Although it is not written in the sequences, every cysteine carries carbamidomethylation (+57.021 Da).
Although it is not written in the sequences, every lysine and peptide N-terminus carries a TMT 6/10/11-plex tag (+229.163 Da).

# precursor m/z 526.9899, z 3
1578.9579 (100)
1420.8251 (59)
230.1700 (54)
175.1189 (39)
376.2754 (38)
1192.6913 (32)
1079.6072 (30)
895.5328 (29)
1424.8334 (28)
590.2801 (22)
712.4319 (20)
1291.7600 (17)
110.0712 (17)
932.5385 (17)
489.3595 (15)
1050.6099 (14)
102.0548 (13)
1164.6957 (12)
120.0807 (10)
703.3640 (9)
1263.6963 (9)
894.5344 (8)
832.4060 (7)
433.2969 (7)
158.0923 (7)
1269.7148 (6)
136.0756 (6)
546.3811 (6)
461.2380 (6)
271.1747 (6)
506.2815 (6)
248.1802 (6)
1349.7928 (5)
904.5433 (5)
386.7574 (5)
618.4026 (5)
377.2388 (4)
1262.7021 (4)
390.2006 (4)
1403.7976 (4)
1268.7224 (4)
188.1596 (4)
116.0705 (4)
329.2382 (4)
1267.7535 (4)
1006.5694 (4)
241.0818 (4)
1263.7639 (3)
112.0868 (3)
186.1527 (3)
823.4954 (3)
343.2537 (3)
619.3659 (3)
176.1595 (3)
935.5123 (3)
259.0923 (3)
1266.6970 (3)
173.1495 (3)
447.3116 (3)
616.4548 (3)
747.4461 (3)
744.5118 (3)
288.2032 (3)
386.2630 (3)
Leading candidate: GKQCFLVLR
Probability: 99%
Modified residues: only the fixed ones
Molecular formula: C66[13C]8H125N17[15N]2O16S
Theoretical neutral mass: 1577.9481 Da
Mass error: -0.2 ppm
Backbone bonds with an ion: 7 of 8
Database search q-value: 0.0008
Organism: Homo sapiens
Neutral mass: 1577.948 Da
Stretches of unproven order: G1-K2
Marked peaks:
- imm(R-NH3), 112.0868
- imm(F), 120.0807
- y1-NH3, 158.0923
- y1, 175.1189
- intact tag, 230.1700
- y2-NH3, 271.1747
- y2, 288.2032
- b3^2, 386.7574
- a2, 616.4548
- a3, 744.5118
- a4, 904.5433
- b4, 932.5385
- y7, 935.5123
- b5, 1079.6072
- a6, 1164.6957
- b6, 1192.6913
- a7, 1263.7639
- b7, 1291.7600
- prec, 1578.9579

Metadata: The sample is from Homo sapiens. Recorded for this sample: material: esophageal biopsy; multiplexed: Barrett's esophagus, paired adjacent normal and non-Barrett's control biopsies. Digestion: trypsin. What were the spectra measured on? Q Exactive HF-X. The peak lists were processed by MaxQuant, which moves fragments of known charge to their 1+ m/z.